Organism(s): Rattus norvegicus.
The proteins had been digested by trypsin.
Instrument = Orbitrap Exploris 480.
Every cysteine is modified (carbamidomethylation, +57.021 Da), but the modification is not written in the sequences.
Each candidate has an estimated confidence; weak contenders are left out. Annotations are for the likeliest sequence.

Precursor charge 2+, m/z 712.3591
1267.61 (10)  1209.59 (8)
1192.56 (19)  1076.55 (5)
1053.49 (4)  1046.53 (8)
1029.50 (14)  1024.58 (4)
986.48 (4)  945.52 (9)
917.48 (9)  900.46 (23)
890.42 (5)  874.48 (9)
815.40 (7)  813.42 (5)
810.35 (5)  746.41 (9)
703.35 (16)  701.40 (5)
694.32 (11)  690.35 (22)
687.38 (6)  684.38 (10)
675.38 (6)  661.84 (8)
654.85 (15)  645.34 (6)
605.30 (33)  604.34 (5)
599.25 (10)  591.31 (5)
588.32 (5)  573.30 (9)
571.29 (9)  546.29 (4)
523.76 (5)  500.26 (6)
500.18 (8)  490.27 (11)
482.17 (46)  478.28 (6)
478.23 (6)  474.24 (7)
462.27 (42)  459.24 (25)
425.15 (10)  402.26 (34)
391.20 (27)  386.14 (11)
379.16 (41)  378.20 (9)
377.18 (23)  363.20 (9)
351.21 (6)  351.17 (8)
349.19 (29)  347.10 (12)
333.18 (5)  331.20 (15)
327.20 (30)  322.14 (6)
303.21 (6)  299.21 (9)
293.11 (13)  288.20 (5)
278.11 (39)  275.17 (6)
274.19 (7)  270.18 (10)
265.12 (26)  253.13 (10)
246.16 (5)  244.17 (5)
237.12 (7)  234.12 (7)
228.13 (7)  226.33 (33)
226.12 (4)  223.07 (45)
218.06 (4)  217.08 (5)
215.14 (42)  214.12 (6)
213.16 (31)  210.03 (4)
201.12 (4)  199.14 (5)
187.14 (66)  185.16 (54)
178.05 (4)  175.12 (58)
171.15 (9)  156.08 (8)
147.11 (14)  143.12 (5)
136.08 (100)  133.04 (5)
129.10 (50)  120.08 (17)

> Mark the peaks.
- 175.12: y1
- 402.26: y3
- 588.32: y5
- 701.40: y6
- 351.21: y6++
- 917.48: y8
- 459.24: y8++
- 1046.53: y9
- 523.76: y9++
- 1209.59: y10
- 605.30: y10++
- 661.84: y11++
- 215.14: b2
- 378.20: b3
- 500.26: y4-NH3
- 571.29: y5-NH3
- 684.38: y6-NH3
- 813.42: y7-NH3
- 900.46: y8-NH3
- 1029.50: y9-NH3
- 1192.56: y10-NH3
- 187.14: a2
- 703.35: precursor-H2O++
- 136.08: imm Y

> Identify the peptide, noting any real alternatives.
TLYESELADARR
Estimated confidence: firm, 99%
Other possibilities: -

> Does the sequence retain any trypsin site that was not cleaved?
Yes; the enzyme missed 1, after R11.

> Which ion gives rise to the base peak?
m/z 136.08 is imm Y: the immonium ion of tyrosine.

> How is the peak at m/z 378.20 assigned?
The annotation at m/z 378.20 is b3, which stands for the first 3 residues (TLY), charge 1+.